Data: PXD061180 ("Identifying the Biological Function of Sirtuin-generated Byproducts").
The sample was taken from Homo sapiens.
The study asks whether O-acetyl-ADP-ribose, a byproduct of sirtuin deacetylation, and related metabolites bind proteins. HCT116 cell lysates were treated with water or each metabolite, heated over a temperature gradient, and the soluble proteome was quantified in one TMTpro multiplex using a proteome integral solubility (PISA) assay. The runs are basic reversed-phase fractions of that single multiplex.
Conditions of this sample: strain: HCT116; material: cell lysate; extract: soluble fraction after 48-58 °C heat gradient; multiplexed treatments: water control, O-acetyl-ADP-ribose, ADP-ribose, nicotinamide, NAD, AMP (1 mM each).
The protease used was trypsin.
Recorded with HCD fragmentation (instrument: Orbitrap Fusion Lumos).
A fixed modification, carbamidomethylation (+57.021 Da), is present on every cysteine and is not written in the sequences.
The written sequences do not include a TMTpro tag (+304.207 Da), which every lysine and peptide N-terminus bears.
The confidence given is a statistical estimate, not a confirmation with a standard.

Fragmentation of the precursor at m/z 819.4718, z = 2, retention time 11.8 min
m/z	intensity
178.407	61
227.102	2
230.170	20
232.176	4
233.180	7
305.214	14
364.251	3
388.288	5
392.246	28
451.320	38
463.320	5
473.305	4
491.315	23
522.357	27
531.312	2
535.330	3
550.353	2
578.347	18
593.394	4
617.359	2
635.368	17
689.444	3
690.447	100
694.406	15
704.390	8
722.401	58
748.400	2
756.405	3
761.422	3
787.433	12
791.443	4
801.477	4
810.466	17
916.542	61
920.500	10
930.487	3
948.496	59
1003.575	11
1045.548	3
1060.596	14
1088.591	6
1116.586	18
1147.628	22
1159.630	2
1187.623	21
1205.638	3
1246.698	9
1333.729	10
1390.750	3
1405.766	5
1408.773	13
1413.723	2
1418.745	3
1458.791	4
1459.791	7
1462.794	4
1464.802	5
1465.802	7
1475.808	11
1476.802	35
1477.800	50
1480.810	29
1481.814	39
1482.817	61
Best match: SVSGSPEPAAK, 0.99
Modifications: only the fixed ones; Intensity explained: 60%; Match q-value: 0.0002; Order not shown by the fragments: P6-E7
Marked peaks: int(PE) (227.102), cleaved tag (305.214), a_1 (364.251), b_1 (392.246), y_1 (451.320), a_2 (463.320), b_2-H2O (473.305), b_2 (491.315), y_2 (522.357), a_3 (550.353), b_3 (578.347), y_3 (593.394), b_4-H2O (617.359), b_4 (635.368), y_4 (690.447), a_5 (694.406), b_5-H2O (704.390), b_5 (722.401), y_5-H2O (801.477), prec-H2O^2+ (810.466), y_6 (916.542), a_7 (920.500), b_7-H2O (930.487), b_7 (948.496), y_7 (1003.575), b_8 (1045.548), y_8 (1060.596), a_9 (1088.591), b_9 (1116.586), y_9 (1147.628), a_10 (1159.630), b_10 (1187.623), y_10 (1246.698)